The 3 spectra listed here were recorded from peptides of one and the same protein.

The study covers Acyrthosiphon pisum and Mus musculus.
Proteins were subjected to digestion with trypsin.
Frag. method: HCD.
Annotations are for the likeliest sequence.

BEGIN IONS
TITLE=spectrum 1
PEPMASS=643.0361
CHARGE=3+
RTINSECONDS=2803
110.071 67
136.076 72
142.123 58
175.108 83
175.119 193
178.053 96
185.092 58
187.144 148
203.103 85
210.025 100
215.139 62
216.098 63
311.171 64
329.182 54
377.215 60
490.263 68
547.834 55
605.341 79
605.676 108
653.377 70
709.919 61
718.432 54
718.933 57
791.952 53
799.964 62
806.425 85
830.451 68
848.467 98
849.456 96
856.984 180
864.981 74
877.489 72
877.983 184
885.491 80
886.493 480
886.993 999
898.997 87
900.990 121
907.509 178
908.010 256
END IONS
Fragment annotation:
175.119 y1 +R
377.215 y3 +TT
547.834 y6 2+ +K[+304.2071]RE
718.432 y9 2+ +IVE
799.964 y10 2+ +Y
856.984 y11 2+ +N
907.509 y12 2+ +T
605.341 y12 3+
215.139 b2 +IT
329.182 b3 +N
653.377 y8-NH3 2+
709.919 y9-NH3 2+
848.467 y11-NH3 2+
898.997 y12-NH3 2+
311.171 b3-H2O
187.144 a2
490.263 internal-NYIV
136.076 imm Y
605.676 y12 3+ 13C
718.933 y9 2+ 13C
908.010 y12 2+ 13C
Proposed peptides: {"ITNYIVEK[+304.2071]RETTR": "very strong, 99%"}

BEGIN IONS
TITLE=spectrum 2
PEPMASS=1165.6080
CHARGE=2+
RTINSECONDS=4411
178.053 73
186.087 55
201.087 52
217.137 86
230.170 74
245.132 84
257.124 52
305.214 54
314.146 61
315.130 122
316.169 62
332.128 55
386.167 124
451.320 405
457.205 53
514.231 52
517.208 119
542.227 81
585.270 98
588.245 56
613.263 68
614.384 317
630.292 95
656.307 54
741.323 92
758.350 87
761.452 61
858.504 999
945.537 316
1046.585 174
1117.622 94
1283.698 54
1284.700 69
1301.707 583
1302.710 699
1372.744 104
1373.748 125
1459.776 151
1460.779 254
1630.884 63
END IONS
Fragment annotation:
451.320 y1 +K[+304.2071]
614.384 y2 +Y
761.452 y3 +F
858.504 y4 +P
945.537 y5 +S
1046.585 y6 +T
1117.622 y7 +A
1301.707 y9 +PS
1372.744 y10 +A
1459.776 y11 +S
245.132 b2 +IM
316.169 b3 +A
630.292 b6 +ENA
758.350 b8 +AG
1283.698 y9-H2O
542.227 b5-NH3
613.263 b6-NH3
741.323 b8-NH3
217.137 a2
186.087 internal-NA
201.087 internal-AE
257.124 internal-NAA
314.146 internal-NAAG
315.130 internal-AEN
332.128 internal-MAE
386.167 internal-AENA
305.214 whole tag
1284.700 y9-H2O 13C
1302.710 y9 13C
1373.748 y10 13C
1460.779 y11 13C
Proposed peptides: {"IMAENAAGISAPSATSPFYK[+304.2071]": "very strong, 99%"}

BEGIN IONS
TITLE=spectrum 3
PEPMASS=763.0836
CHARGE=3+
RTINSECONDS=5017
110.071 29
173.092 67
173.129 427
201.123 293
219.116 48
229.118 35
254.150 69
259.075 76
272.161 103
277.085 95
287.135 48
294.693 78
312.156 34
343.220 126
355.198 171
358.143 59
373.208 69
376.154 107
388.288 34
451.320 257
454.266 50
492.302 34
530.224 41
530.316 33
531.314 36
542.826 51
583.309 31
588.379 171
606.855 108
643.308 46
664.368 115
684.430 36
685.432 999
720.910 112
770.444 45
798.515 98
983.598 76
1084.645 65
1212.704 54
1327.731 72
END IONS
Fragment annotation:
451.320 y1 +K[+304.2071]
588.379 y2 +H
294.693 y2 2+
685.432 y3 +P
343.220 y3 2+
798.515 y4 +L
983.598 y6 +GQ
492.302 y6 2+
1084.645 y7 +T
542.826 y7 2+
1212.704 y9 +GA
606.855 y9 2+
1327.731 y10 +D
664.368 y10 2+
720.910 y11 2+ +I
770.444 y12 2+ +V
201.123 b2 +SI
272.161 b3 +A
373.208 b4 +T
254.150 b3-H2O
355.198 b4-H2O
454.266 b5-H2O
583.309 b6-H2O
173.129 a2
173.092 internal-AT
229.118 internal-VE
259.075 internal-EM[+15.9949]-H2O
277.085 internal-EM[+15.9949]
287.135 internal-TGQ
358.143 internal-VEM[+15.9949]-H2O
376.154 internal-VEM[+15.9949]
110.071 imm H
Proposed peptides: {"SIATVEM[+15.9949]VIDGATGQLPHK[+304.2071]": "very strong, 99%"}

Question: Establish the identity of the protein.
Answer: Titin (Ttn, A2ASS6, Mus musculus).